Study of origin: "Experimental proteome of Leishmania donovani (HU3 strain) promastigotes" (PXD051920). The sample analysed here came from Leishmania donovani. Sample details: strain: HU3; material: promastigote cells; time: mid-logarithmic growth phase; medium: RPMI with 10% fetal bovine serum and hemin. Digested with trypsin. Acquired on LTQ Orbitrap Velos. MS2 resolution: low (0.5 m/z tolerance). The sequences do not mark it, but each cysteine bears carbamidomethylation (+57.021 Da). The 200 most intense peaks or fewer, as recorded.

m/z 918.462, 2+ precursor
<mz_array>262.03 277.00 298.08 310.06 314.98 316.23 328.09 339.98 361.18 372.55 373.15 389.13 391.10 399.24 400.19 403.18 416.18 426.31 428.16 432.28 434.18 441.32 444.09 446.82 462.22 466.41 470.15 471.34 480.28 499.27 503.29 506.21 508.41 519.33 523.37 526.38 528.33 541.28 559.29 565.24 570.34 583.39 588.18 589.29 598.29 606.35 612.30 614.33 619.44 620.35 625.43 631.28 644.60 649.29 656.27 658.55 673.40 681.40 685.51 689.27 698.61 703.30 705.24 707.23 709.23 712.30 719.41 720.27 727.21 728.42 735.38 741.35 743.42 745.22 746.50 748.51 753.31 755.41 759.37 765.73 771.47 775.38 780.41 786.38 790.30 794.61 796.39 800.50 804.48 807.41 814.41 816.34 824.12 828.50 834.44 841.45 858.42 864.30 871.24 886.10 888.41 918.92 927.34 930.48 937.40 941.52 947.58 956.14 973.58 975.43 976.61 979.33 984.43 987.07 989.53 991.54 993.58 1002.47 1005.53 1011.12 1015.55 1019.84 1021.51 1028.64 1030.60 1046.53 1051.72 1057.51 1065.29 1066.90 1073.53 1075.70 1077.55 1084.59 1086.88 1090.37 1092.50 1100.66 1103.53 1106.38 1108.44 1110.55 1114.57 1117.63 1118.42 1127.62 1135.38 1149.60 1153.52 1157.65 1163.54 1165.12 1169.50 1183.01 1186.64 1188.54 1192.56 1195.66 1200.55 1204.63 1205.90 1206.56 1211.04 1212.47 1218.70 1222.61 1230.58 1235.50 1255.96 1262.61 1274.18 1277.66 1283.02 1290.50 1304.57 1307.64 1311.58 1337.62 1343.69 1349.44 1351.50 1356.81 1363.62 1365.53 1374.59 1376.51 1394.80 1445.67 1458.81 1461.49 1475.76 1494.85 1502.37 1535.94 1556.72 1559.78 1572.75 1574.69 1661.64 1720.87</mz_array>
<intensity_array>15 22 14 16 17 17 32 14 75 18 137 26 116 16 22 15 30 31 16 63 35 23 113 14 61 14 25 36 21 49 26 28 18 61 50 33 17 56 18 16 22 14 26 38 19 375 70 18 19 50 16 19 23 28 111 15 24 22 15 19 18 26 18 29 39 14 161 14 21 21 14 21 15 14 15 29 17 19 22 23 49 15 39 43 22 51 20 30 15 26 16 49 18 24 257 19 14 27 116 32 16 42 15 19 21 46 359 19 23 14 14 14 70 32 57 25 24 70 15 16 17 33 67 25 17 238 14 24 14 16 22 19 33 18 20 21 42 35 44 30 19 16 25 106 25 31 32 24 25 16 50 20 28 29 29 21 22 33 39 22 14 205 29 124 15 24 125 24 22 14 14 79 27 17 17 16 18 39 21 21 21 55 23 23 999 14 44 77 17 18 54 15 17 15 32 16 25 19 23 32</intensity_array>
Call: EFNAPACVLDISSAVSR (0.99)
Mods: only the fixed ones
Molecular formula: C78H126N22O27S
Precursor neutral mass: 1834.909 Da
Residues the ladder does not order: E1-N3, V15-R17
Annotation: 361.18 y3; 432.28 y4; 519.33 y5; 606.35 y6; 719.41 y7; 834.44 y8; 947.58 y9; 1046.53 y10; 1206.56 y11; 1277.66 y12; 1374.59 y13; 1445.67 y14; 391.10 b3; 462.22 b4; 790.30 b7; 1002.47 b9; 1117.63 b10; 1230.58 b11; 1475.76 b14; 589.29 y6-NH3; 1028.64 y10-H2O; 373.15 b3-H2O; 444.09 b4-H2O; 541.28 b5-H2O; 612.30 b6-H2O; 871.24 b8-H2O; 984.43 b9-H2O; 1212.47 b11-H2O; 1556.72 b15-H2O; 434.18 a4; 720.27 y7 M+1